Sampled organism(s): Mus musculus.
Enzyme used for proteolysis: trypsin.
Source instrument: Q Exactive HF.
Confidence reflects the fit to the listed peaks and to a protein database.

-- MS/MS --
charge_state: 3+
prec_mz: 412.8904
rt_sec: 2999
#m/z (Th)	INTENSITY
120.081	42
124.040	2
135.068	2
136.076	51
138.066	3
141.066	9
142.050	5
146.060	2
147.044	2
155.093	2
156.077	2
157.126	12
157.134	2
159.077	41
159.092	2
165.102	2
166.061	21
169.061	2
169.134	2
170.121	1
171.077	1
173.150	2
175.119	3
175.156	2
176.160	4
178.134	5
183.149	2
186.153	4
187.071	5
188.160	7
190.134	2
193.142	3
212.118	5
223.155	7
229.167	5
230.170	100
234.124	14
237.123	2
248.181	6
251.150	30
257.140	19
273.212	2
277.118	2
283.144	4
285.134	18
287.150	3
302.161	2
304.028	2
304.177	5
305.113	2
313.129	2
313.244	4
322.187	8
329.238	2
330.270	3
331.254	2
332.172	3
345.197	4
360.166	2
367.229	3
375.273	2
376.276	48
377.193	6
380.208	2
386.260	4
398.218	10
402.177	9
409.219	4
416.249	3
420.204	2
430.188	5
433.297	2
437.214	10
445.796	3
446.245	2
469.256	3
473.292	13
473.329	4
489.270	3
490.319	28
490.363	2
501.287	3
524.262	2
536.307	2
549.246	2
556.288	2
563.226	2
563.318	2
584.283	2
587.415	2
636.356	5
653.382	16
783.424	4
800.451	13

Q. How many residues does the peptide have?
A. The peptide is 8 residues long.

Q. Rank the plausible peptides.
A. {"DAIHFYNK[TMT6plex]": "99%"}

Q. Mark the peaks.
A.
376.276	y(1)
490.319	y(2)
653.382	y(3)
800.451	y(4)
469.256	y(5) 2+
187.071	b(2)
437.214	b(4)
584.283	b(5)
473.292	y(2)-NH3
636.356	y(3)-NH3
783.424	y(4)-NH3
169.061	b(2)-H2O
159.077	a(2)
409.219	a(4)
556.288	a(5)
322.187	AIH internal
398.218	IHF internal
120.081	imm F
136.076	imm Y
230.170	tag ion

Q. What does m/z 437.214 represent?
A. The ion b(4) gives the peak at m/z 437.214; it corresponds to the first 4 residues (DAIH), charge 1+.